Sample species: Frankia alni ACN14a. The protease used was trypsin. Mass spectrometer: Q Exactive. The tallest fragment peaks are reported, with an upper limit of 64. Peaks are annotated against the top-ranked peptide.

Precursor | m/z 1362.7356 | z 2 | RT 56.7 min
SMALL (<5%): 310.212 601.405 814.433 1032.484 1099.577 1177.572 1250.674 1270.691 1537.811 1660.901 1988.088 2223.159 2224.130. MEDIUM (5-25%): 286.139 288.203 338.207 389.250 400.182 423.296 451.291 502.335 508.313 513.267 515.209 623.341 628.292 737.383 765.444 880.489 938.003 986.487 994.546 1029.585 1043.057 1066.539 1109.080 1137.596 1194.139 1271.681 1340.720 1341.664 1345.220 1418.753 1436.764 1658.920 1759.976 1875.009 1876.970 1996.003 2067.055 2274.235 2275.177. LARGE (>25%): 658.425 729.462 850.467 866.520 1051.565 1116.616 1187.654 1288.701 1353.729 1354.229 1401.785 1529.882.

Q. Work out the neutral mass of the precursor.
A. 2723.457 Da, from (m/z − 1.00728) × 2.

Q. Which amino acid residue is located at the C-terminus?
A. Arginine (R)

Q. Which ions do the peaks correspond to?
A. 286.139 [int. LGD], 288.203 [y2], 310.212 [a3], 338.207 [b3], 389.250 [y3], 400.182 [int. LGDN], 423.296 [a4], 451.291 [b4], 502.335 [y4], 508.313 [b5], 601.405 [y5], 623.341 [b6], 658.425 [y6], 729.462 [y7], 737.383 [b7], 765.444 [y14 2+], 850.467 [b8], 866.520 [y8], 880.489 [y16 2+], 938.003 [y17 2+], 994.546 [y18 2+], 1029.585 [y9], 1043.057 [y19-NH3 2+], 1051.565 [y19 2+], 1066.539 [b10], 1109.080 [y20 2+], 1116.616 [y10], 1137.596 [y21 2+], 1177.572 [b11-H2O], 1187.654 [y11], 1194.139 [y22 2+], 1250.674 [y23 2+], 1270.691 [y12-H2O], 1271.681 [y12-NH3], 1288.701 [y12], 1353.729 [precursor-H2O 2+], 1354.229 [precursor-NH3 2+], 1401.785 [y13], 1418.753 [b13-H2O], 1436.764 [b13], 1529.882 [y14], 1537.811 [b14], 1658.920 [y15], 1759.976 [y16], 1875.009 [y17], 1988.088 [y18], 1996.003 [b18], 2067.055 [b19]

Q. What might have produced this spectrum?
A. (pyro)-QLILGDNLDTEKITASYHAGVLTLR
P(correct): 0.99